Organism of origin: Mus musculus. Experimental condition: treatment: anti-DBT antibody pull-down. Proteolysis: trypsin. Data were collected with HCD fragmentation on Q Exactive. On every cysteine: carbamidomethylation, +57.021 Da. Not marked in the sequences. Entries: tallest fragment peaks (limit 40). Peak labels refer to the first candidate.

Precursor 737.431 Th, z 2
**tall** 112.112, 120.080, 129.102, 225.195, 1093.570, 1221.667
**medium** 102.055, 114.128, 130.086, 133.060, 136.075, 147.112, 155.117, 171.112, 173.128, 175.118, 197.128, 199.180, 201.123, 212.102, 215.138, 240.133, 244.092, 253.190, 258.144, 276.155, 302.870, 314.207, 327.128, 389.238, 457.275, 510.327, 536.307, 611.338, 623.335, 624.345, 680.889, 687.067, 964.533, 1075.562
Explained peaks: imm. E = 102.055, a1 = 112.112, imm. F = 120.080, y1-H2O = 129.102, y1-NH3 = 130.086, y1 = 147.112, internal LS-CO = 173.128, internal LS = 201.123, a2 = 225.195, b2 = 253.190, y2-H2O = 258.144, y2 = 276.155, internal ILS = 314.207, y3 = 389.238, b4 = 510.327, y4 = 536.307, y10^2 = 611.338, y5 = 623.335, y8 = 964.533, y9-H2O = 1075.562, y9 = 1093.570, y10 = 1221.667
Suggested sequence: [Delta:H(2)C(2)]-ILKEDILSFLEK, low
Measured neutral mass: 1472.847 Da